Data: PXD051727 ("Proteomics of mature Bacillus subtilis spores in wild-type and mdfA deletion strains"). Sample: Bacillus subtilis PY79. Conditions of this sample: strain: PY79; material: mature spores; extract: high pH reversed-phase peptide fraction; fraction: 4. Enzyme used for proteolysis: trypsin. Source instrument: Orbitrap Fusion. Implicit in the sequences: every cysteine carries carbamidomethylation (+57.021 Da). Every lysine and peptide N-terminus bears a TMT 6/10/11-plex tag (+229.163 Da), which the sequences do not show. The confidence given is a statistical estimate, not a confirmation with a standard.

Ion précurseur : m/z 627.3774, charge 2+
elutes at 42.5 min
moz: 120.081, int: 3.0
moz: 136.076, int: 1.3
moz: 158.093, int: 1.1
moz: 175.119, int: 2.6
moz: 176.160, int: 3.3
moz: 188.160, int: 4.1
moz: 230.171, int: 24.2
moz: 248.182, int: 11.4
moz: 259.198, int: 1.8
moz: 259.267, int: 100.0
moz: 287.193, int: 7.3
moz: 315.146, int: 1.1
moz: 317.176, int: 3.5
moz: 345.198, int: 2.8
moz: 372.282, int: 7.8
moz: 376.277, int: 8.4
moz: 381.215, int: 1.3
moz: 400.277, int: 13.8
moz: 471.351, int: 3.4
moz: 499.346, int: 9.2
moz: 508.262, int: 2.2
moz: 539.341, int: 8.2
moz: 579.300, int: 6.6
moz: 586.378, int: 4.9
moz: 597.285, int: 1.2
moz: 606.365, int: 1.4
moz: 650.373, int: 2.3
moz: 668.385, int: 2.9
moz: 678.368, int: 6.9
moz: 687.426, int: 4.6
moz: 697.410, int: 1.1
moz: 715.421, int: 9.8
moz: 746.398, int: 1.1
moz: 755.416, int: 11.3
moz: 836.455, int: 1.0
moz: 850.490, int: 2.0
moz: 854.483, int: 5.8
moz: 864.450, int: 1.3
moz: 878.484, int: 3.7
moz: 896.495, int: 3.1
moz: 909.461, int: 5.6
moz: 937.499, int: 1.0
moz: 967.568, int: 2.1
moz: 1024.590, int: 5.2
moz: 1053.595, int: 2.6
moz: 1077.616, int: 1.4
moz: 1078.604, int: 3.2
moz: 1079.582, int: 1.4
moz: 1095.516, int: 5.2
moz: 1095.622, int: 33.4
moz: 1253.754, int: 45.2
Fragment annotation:
376.277 → y1
539.341 → y2
668.385 → y3
755.416 → y4
854.483 → y5
967.568 → y6
287.193 → b1
400.277 → b2
499.346 → b3
586.378 → b4
715.421 → b5
878.484 → b6
650.373 → y3-H2O
697.410 → b5-H2O
259.198 → a1
372.282 → a2
471.351 → a3
687.426 → a5
850.490 → a6
1253.754 → parent
136.076 → Y immonium
230.171 → whole tag
Leading candidate: GLVSEYK
Posterior probability: 0.99
Precursor mass error: -2.4 ppm | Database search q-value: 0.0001